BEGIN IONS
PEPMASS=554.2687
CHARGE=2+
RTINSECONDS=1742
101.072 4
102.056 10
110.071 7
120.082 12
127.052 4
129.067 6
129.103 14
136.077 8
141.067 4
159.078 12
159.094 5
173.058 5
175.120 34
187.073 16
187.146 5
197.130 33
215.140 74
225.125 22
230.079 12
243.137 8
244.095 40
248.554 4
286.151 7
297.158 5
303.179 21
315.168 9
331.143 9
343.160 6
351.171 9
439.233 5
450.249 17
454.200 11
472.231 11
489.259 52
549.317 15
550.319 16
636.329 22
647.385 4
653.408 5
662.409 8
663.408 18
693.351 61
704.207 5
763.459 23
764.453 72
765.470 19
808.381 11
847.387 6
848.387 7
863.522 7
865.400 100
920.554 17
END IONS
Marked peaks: Imm-Q at 101.072, a1 at 102.056, Imm-F at 120.082, Imm-W at 159.094, internal GD at 173.058, y1 at 175.120, a2 at 215.140, b2-H2O at 225.125, internal GDG at 230.079, b2 at 243.137, y2-NH3 at 286.151, y2 at 303.179, b5-H2O at 454.200, y3-NH3 at 472.231, y3 at 489.259, y4 at 636.329, y5 at 693.351, y6 at 808.381, y7-H2O at 847.387, y7-H2O isotope at 848.387, y7 at 865.400
Ranked matches:
1. ELGDGFWQR (prob. 0.99)
Precursor error: +7.5 ppm
Explained intensity: 54%
Backbone bonds with an ion: 7 of 8
Protein: Phosphohydrolase (C3Y92_13850, A0A4P6HNB1)
Precursor neutral mass: 1106.523 Da
Stretches of unproven order: E1-L2

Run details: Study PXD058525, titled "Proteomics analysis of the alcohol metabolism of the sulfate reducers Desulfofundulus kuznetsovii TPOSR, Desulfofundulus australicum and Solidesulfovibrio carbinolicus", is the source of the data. Conditions of this sample: material: cells; genotype: wild type; treatment: electron donor: ethanol; dose: 20 mM; medium: sulfate basal medium with cobalt and vitamin B12; time: mid-exponential phase. Enzyme used for proteolysis: trypsin. Instrument and fragmentation method: Orbitrap Exploris 480, HCD.